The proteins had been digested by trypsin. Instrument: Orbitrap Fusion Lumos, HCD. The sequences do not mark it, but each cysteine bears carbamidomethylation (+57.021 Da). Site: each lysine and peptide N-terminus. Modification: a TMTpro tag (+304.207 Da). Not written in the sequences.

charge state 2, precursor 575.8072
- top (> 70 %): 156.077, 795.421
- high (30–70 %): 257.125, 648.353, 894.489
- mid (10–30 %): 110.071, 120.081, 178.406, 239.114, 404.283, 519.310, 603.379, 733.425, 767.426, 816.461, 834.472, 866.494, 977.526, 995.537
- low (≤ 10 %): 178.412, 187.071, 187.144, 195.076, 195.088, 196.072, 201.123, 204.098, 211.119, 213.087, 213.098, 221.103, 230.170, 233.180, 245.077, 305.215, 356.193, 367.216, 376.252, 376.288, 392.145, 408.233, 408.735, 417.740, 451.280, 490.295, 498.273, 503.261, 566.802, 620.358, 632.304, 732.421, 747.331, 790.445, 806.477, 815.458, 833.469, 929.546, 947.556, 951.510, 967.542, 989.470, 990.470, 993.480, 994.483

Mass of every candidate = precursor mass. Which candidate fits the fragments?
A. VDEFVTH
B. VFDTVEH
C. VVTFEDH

Which one? A, VDEFVTH. Ion types: b and y; matched: 12 for A, 6 for B and 4 for C.

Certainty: very high, 99%
Peak assignments:
110.071	imm(H)
120.081	imm(F)
156.077	y1
201.123	VT internal
239.114	y2-H2O
245.077	DE internal
257.125	y2
305.215	tag ion
356.193	y3
376.288	a1
392.145	DEF internal
404.283	b1
503.261	y4
519.310	b2
566.802	precursor-H2O++
620.358	a3
632.304	y5
648.353	b3
747.331	y6
767.426	a4
795.421	b4
866.494	a5
894.489	b5
967.542	a6
977.526	b6-H2O
995.537	b6